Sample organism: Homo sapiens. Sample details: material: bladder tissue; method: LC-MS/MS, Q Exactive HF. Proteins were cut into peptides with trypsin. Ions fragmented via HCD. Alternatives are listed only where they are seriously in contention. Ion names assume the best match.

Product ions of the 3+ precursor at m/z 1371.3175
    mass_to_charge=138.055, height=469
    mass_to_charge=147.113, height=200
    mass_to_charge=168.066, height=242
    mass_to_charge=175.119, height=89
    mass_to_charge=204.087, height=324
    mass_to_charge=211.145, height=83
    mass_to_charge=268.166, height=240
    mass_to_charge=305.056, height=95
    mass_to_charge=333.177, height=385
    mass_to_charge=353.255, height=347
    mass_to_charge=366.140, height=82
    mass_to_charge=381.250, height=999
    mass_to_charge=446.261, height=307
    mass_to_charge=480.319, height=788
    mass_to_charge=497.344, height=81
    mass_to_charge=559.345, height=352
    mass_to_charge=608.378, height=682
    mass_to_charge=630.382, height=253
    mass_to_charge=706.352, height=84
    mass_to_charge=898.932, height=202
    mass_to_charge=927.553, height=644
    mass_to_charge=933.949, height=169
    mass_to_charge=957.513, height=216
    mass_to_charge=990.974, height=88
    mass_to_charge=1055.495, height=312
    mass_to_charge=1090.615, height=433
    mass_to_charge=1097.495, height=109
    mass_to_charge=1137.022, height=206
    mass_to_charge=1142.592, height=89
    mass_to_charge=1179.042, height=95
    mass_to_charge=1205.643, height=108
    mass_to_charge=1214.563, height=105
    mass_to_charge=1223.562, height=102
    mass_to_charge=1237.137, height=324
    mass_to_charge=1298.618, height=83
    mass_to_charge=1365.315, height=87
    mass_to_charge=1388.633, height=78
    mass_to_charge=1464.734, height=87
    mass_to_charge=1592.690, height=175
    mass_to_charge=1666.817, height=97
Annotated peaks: 927.553 (y9); 1090.615 (y10); 333.177 (y3); 559.345 (y5); 446.261 (y4); 630.382 (y6); 147.113 (y1); 1205.643 (y11); 1365.315 (p-H2O^3+); 1464.734 (y13); 1388.633 (b25^2+)
Possible identities: {"[+42.0106]-LGGLVQPHDGQC[+57.0215]HLNEANEYTASNQMDYPSLALLGEK": "90%"}
Molecular formula: C176H271N49O61S2
Theoretical neutral mass: 4110.9051 Da
Bonds covered: 10 of 36
Source protein: Integrin beta-5 (ITGB5, P18084)
Measured neutral mass: 4110.931 Da
Order taken from the database: L1-N24, P29-L31, G35-E36